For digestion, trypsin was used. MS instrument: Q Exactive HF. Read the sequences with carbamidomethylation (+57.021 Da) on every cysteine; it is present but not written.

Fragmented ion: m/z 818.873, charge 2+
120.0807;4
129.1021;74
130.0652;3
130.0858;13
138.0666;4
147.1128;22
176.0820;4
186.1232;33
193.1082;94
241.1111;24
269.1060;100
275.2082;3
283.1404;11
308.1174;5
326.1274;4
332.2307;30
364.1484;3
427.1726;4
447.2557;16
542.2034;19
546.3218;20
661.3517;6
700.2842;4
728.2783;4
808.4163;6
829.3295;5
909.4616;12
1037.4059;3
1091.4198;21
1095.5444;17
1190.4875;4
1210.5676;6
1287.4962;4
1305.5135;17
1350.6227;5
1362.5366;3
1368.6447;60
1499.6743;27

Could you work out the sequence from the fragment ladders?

The precursor at m/z 818.873 with charge 2+ has a neutral mass of 1635.731 Da.

y series, C-terminal end first, starting from the mass of water plus a proton (19.018):
y1 147.1128: +128.0950 = K
y2 275.2082: +128.0954 = K
y3 332.2307: +57.0225 = G
y4 447.2557: +115.0250 = D
y5 546.3218: +99.0661 = V
y6 661.3517: +115.0299 = D
y7 808.4163: +147.0646 = F
y8 909.4616: +101.0453 = T
y9 1095.5444: +186.0828 = W
y10 1210.5676: +115.0232 = D
y12 1368.6447: +158.0771 = a mass that would fit A + S, or G + T
y13 1499.6743: +131.0296 = M
Final y -> MH+: 137.06 = H

The b series goes from the N-terminus, and its starting value is a proton (1.007):
b2 269.1060: +268.0987 = a mass that would fit H + M
b3 326.1274: +57.0214 = G
b4 427.1726: +101.0452 = T
b5 542.2034: +115.0308 = D
b6 728.2783: +186.0749 = W
b7 829.3295: +101.0512 = T
b9 1091.4198: +262.0903 = a mass that would fit D + F, or M + M
b10 1190.4875: +99.0677 = V
b11 1305.5135: +115.0260 = D
b12 1362.5366: +57.0231 = G
MH+ less water exceeds the last b ion by 256.19, corresponding to maybe K + K

The peptide assignment is HMGTDWTFDVDGKK, for which the calculated mass is 1635.735 Da.

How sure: near certain
Fragment ions: 120.0807 is Imm-F | 129.1021 is y1-H2O | 130.0858 is y1-NH3 | 147.1128 is y1 | 186.1232 is int GK | 241.1111 is a2 | 269.1060 is b2 | 275.2082 is y2 | 308.1174 is b3-H2O | 326.1274 is b3 | 332.2307 is y3 | 364.1484 is int TFD | 427.1726 is b4 | 447.2557 is y4 | 542.2034 is b5 | 546.3218 is y5 | 661.3517 is y6 | 700.2842 is a6 | 728.2783 is b6 | 808.4163 is y7 | 829.3295 is b7 | 909.4616 is y8 | 1091.4198 is b9 | 1095.5444 is y9 | 1190.4875 is b10 | 1210.5676 is y10 | 1287.4962 is b11-H2O | 1305.5135 is b11 | 1350.6227 is y12-H2O | 1362.5366 is b12 | 1368.6447 is y12 | 1499.6743 is y13